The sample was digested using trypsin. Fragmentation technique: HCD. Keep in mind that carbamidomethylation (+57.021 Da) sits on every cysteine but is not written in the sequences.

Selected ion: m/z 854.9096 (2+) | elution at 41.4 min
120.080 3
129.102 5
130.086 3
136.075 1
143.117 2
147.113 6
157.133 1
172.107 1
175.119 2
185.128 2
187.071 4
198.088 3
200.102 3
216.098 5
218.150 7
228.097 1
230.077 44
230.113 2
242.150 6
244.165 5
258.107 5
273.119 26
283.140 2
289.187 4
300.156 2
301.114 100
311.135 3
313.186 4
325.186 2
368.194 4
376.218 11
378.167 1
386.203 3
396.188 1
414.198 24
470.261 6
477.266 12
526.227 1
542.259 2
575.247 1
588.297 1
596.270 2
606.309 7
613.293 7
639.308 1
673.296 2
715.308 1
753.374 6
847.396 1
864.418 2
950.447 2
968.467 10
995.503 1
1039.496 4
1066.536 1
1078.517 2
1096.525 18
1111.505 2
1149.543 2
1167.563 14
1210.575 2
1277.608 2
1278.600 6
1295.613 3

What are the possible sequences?
(+43.01)-ADALQAGASQFETSAAK (confidence 99%)

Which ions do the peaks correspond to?
immonium F	120.080
y1-H2O	129.102
y1-NH3	130.086
y1	147.113
int(AL-CO)	157.133
int(QA-CO)	172.107
int(AL)	185.128
int(DA)	187.071
int(SQ-H2O)	198.088
int(QA)	200.102
int(SQ)	216.098
y2	218.150
b2	230.077
int(SAA)	230.113
int(LQ)	242.150
a3	273.119
y3	289.187
int(DAL)	300.156
b3	301.114
int(ALQ)	313.186
y4	376.218
int(FET)	378.167
a4	386.203
b4-H2O	396.188
b4	414.198
y5	477.266
b5	542.259
y6-H2O	588.297
b6-NH3	596.270
y6	606.309
b6	613.293
y13-H2O++	639.308
y7	753.374
y9	968.467
y10	1039.496
y11-H2O	1078.517
y11	1096.525
y12-H2O	1149.543
y12	1167.563
y13-H2O	1277.608
y13-NH3	1278.600
y13	1295.613

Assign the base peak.
The identity of the m/z 301.114 peak is b3: the first 3 residues (ADA), charge 1+.

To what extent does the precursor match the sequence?
With a calculated m/z of 854.9105, the error comes to -1.0 ppm.

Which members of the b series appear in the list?
b2, b3, b4, b5 and b6.

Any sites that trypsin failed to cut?
Count: 0.